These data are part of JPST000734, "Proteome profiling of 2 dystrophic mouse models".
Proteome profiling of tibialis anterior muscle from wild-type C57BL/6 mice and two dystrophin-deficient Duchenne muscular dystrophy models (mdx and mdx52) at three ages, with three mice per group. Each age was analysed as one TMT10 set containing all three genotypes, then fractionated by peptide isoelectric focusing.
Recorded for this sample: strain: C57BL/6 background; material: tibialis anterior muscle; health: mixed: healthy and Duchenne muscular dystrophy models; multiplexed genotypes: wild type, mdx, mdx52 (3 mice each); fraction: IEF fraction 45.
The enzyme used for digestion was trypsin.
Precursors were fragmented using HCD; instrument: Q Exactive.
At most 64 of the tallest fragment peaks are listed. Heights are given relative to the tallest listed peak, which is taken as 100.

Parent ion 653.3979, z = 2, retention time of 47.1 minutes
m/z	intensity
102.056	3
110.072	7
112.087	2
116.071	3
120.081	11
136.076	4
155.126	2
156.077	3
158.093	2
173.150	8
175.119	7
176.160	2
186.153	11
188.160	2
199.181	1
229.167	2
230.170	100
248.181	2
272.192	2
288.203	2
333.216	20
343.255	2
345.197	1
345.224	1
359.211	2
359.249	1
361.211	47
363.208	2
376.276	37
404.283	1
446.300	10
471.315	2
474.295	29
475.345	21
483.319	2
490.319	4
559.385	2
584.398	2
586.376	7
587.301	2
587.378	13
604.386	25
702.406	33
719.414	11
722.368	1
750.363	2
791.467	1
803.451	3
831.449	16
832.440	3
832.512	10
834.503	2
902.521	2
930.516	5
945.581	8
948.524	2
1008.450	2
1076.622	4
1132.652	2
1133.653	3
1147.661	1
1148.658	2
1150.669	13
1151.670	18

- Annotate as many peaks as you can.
  376.276 (y_1), 475.345 (y_2), 604.386 (y_3), 719.414 (y_4), 945.581 (y_6), 361.211 (b_1), 474.295 (b_2), 587.378 (b_3), 702.406 (b_4), 831.449 (b_5), 930.516 (b_6), 359.249 (y_1-NH3), 586.376 (y_3-H2O), 333.216 (a_1), 446.300 (a_2), 559.385 (a_3), 803.451 (a_5), 902.521 (a_6), 102.056 (imm(E)), 230.170 (intact tag)

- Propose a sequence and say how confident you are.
  [+229.1629]-MILDEVK[+229.1629] (0.99)

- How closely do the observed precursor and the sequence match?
  theoretical_mz=653.3963; error=+2.5 ppm.

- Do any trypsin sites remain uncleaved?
  Missed sites: 0.

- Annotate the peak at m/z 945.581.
  You are looking at y_6 at m/z 945.581, which corresponds to the last 6 residues (ILDEVK), charge 1+.

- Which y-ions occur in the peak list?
  y1, y2, y3, y4 and y6.